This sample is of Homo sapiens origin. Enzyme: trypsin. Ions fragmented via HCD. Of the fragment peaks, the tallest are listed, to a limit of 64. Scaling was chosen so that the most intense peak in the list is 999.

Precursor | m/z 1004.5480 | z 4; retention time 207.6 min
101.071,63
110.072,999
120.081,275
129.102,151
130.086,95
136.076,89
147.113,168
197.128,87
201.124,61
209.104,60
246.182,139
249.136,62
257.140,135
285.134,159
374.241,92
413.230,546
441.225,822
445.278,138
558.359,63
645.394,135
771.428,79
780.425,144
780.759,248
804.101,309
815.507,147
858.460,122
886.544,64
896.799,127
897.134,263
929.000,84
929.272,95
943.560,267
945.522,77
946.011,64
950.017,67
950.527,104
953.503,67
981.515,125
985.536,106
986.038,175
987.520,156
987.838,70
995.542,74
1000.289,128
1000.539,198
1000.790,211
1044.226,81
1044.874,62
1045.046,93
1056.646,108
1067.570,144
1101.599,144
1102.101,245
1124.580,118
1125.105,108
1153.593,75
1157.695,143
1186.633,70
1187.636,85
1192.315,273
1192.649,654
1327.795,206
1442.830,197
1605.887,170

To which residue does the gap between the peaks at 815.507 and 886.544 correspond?
A residue mass of 71.037, that of alanine (A), matches the observed gap of 71.037.

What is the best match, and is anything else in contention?
- GVFHPVIISPDRIEELSVVNHAYN(+0.98)GLTLGAGLSLAQVK - 0.95

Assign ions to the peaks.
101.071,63 imm Q
110.072,999 imm H
120.081,275 imm F
129.102,151 a2
130.086,95 y1-NH3
136.076,89 imm Y
147.113,168 y1
197.128,87 int(PV)
201.124,61 int(IS)
209.104,60 int(HA)
246.182,139 y2
249.136,62 n/a
257.140,135 int(FH-CO)
285.134,159 int(FH)
374.241,92 y3
413.230,546 a4
441.225,822 b4
445.278,138 y4
558.359,63 y5
645.394,135 y6
771.428,79 n/a
780.425,144 b21^3
780.759,248 b21^3 M+1
804.101,309 b22^3
815.507,147 y8
858.460,122 b23^3
886.544,64 y9
896.799,127 b24^3
897.134,263 b24^3 M+1
929.000,84 n/a
929.272,95 n/a
943.560,267 y10
945.522,77 b17^2
946.011,64 n/a
950.017,67 n/a
950.527,104 n/a
953.503,67 b26^3
981.515,125 n/a
985.536,106 n/a
986.038,175 b18-H2O^2
987.520,156 n/a
987.838,70 n/a
995.542,74 n/a
1000.289,128 parent-NH3^4
1000.539,198 parent-NH3^4 M+1
1000.790,211 parent-NH3^4 M+2
1044.226,81 n/a
1044.874,62 n/a
1045.046,93 n/a
1056.646,108 y11
1067.570,144 b30^3
1101.599,144 b20^2
1102.101,245 b20^2 M+1
1124.580,118 n/a
1125.105,108 n/a
1153.593,75 n/a
1157.695,143 y12
1186.633,70 n/a
1187.636,85 n/a
1192.315,273 y34^3
1192.649,654 y34^3 M+1
1327.795,206 y14
1442.830,197 y15
1605.887,170 y16

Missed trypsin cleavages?
1, namely after R12.

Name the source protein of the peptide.
Aldehyde oxidase (AOX1, Q06278), residues 279 to 316.

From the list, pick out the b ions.
b4, b17, b20, b21, b22, b23, b24, b26 and b30.